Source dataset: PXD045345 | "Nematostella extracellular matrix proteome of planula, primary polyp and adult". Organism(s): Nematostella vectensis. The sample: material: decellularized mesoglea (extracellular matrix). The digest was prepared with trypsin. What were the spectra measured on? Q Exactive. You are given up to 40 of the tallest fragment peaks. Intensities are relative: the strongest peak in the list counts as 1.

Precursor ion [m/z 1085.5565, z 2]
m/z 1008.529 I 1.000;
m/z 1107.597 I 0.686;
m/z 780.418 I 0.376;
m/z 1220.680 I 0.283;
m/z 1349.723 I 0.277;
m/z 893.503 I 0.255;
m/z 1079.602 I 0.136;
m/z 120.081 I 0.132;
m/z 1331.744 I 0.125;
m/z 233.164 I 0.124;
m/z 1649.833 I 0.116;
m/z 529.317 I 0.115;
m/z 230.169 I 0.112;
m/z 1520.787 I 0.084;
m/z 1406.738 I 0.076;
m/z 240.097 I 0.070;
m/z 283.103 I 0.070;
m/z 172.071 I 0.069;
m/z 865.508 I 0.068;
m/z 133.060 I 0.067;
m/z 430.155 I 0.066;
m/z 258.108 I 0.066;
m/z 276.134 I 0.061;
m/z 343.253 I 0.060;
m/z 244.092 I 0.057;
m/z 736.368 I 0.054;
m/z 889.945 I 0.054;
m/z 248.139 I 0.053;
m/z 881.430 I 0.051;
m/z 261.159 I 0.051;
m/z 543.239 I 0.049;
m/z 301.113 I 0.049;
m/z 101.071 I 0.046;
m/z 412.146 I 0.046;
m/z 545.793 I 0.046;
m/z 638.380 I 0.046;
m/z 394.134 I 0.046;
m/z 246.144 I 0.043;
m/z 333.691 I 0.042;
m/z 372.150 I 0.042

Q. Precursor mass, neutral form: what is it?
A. 2169.098 Da, found by subtracting 1.00728 from the m/z and multiplying the difference by 2.

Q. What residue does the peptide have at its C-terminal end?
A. Asparagine, N.

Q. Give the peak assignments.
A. imm(Q) = 101.071; imm(F) = 120.081; y1 = 133.060; int. GN = 172.071; cleaved tag = 230.169; int. FI-CO = 233.164; int. EQ-H2O = 240.097; int. NE = 244.092; y2 = 246.144; int. QF-CO = 248.139; int. EQ = 258.108; int. FI = 261.159; int. QF = 276.134; int. EGN-H2O = 283.103; int. EGN = 301.113; b1 = 343.253; int. NEQ = 372.150; int. EGNE = 430.155; b3 = 529.317; b8-NH3^2 = 545.793; b5 = 780.418; a6 = 865.508; b6 = 893.503; b7 = 1008.529; a8 = 1079.602; b8 = 1107.597; b9 = 1220.680; b10 = 1349.723; b11 = 1406.738; b12 = 1520.787; b13 = 1649.833

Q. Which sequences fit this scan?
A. (tmt)-LGEHNIDVLEGNEQFIN
Estimated confidence: 99%

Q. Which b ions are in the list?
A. b1, b3, b5, b6, b7, b8, b9, b10, b11, b12 and b13.

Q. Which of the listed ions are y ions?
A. y1 and y2.